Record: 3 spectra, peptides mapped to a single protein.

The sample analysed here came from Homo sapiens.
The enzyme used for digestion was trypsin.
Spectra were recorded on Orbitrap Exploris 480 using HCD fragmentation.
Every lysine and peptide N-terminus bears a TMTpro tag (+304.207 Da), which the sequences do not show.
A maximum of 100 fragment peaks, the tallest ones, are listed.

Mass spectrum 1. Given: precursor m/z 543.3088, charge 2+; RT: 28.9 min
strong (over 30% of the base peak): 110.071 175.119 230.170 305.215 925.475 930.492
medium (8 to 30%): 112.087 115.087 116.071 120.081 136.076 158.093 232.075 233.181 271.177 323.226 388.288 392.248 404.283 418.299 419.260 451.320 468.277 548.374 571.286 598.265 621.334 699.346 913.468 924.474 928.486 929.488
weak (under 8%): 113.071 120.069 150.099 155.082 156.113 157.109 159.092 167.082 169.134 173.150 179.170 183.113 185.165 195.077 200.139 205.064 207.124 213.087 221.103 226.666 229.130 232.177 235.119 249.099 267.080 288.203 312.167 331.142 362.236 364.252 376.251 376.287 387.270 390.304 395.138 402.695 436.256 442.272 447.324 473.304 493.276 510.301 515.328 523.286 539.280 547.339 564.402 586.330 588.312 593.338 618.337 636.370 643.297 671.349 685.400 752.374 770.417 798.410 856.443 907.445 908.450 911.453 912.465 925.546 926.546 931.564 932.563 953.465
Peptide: ACYGVLR
How sure: 0.85
Competing matches: anything else (prob. 0.15)
Assignments: 175.12 y1 | 288.20 y2 | 387.27 y3 | 376.25 b1 | 699.35 b4 | 798.41 b5 | 157.11 y1-H2O | 158.09 y1-NH3 | 271.18 y2-NH3 | 671.35 a4 | 770.42 a5 | 112.09 Imm-R-NH3 | 136.08 Imm-Y | 305.22 intact tag

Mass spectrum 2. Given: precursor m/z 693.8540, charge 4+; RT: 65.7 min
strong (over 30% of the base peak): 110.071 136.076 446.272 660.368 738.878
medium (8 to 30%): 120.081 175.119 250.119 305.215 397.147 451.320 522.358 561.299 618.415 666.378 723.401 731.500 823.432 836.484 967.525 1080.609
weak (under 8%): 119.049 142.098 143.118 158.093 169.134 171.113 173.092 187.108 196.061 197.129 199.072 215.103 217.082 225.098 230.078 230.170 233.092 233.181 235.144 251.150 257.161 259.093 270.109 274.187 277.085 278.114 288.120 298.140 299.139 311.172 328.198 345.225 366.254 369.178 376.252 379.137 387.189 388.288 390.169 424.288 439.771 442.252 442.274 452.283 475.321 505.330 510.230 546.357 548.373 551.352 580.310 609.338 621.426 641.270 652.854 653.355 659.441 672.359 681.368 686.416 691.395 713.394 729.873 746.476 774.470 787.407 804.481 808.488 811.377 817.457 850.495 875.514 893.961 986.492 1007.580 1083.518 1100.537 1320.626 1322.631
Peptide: FVDGLMIHSGDPVNYYVDTAVR
How sure: 0.99
Competing matches: none
Assignments: 175.12 y1 | 274.19 y2 | 345.23 y3 | 446.27 y4 | 561.30 y5 | 660.37 y6 | 823.43 y7 | 986.49 y8 | 1100.54 y9 | 452.28 b1 | 551.35 b2 | 666.38 b3 | 723.40 b4 | 836.48 b5 | 967.53 b6 | 1080.61 b7 | 609.34 b8(2+) | 652.85 b9(2+) | 681.37 b10(2+) | 738.88 b11(2+) | 787.41 b12(2+) | 893.96 b14(2+) | 158.09 y1-NH3 | 257.16 y2-NH3 | 328.20 y3-NH3 | 1083.52 y9-NH3 | 672.36 b10-H2O(2+) | 729.87 b11-H2O(2+) | 424.29 a1 | 808.49 a5 | 143.12 internal-GL-CO | 169.13 internal-PV-CO | 171.11 internal-GL | 173.09 internal-TA | 187.11 internal-VD-CO | 197.13 internal-PV | 199.07 internal-DT-H2O | 215.10 internal-VD | 217.08 internal-DT | 225.10 internal-HS | 250.12 internal-NY-CO | 251.15 internal-IH | 270.11 internal-GDP | 278.11 internal-NY | 288.12 internal-DTA | 311.17 internal-PVN | 369.18 internal-GDPV | 387.19 internal-VDTA | 397.15 internal-HSGD | 110.07 Imm-H | 120.08 Imm-F | 136.08 Imm-Y | 305.22 intact tag | 653.36 b9(2+) M+1

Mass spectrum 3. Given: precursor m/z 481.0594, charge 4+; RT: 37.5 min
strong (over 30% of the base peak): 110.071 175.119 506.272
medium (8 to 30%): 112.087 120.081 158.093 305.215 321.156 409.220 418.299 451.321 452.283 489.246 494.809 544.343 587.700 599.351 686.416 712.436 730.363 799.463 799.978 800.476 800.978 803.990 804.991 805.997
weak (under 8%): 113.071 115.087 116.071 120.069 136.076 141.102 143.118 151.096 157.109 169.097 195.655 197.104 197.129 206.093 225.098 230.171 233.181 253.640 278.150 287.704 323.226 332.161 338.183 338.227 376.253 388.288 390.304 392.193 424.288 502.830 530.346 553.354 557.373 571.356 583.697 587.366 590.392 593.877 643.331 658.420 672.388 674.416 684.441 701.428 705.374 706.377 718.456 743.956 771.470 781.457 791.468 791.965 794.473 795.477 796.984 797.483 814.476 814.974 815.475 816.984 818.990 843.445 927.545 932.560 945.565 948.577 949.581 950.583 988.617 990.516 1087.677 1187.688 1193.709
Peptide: IRELTAVVQKR
How sure: 0.99
Competing matches: none
Assignments: 175.12 y1 | 502.83 y6(2+) | 553.35 y7(2+) | 674.42 y9(2+) | 418.30 b1 | 287.70 b2(2+) | 988.62 b6 | 494.81 b6(2+) | 1087.68 b7 | 544.34 b7(2+) | 593.88 b8(2+) | 157.11 y1-H2O | 158.09 y1-NH3 | 590.39 y2-NH3 | 718.46 y3-NH3 | 743.96 y10-NH3(2+) | 557.37 b2-NH3 | 686.42 b3-NH3 | 390.30 a1 | 112.09 Imm-R-NH3 | 305.22 intact tag

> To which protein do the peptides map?
Small ribosomal subunit protein uS3 (RPS3, P23396).

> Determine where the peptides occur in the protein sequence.
IRELTAVVQKR (66-76), ACYGVLR (118-124), FVDGLMIHSGDPVNYYVDTAVR (152-173).

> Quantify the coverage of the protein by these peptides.
Together they cover 40 out of 243 residues (16%).